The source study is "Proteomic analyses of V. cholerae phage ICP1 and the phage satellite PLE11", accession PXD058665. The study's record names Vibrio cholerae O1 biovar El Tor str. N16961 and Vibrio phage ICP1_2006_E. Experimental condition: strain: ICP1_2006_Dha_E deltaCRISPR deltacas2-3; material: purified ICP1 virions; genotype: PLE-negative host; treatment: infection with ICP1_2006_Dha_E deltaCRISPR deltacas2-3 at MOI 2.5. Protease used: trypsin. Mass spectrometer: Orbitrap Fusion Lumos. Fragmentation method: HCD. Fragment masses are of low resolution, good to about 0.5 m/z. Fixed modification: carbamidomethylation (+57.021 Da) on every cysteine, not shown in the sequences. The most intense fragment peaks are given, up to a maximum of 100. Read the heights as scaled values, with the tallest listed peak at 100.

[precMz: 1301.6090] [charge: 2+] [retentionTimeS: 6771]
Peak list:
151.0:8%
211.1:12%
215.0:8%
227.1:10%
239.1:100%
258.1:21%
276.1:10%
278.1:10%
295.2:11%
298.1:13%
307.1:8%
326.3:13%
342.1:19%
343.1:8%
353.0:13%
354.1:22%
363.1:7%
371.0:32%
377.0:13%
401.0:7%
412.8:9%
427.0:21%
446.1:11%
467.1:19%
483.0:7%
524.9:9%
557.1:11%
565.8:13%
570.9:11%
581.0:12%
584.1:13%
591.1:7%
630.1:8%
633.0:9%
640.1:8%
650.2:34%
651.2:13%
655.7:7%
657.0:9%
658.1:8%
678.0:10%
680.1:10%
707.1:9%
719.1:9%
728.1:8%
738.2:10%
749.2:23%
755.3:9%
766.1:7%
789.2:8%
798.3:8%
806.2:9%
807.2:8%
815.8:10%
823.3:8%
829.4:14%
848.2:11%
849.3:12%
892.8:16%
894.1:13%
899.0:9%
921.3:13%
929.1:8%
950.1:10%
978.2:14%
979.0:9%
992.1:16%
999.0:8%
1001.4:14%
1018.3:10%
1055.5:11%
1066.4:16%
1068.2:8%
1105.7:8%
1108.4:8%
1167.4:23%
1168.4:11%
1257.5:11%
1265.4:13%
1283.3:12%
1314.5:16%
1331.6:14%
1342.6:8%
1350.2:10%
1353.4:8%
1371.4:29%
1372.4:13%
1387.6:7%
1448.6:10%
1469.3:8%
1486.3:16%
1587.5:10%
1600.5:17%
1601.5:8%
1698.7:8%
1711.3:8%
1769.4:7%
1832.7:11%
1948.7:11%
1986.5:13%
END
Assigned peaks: 276.1 is y2; 377.0 is y3; 650.2 is y5; 749.2 is y6; 848.2 is y7; 1066.4 is y9; 1167.4 is y10; 1314.5 is y11; 371.0 is b3; 1353.4 is y12-H2O; 353.0 is b3-H2O; 354.1 is b3-NH3; 467.1 is b4-NH3; 789.2 is a7; 258.1 is b2 or y2-H2O; 651.2 is y5 isotope; 1168.4 is y10 isotope
Possible peptides:
1) QEIIDSMGENNGFTSMVVLCTTR [confident]
PTMs: only the fixed ones
Calculated monoisotopic mass: 2601.1873 Da
Share of listed intensity explained: 23%
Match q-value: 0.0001
Source protein: Putative major head protein (ORF122, F1D1E5)
Position in protein: 189-211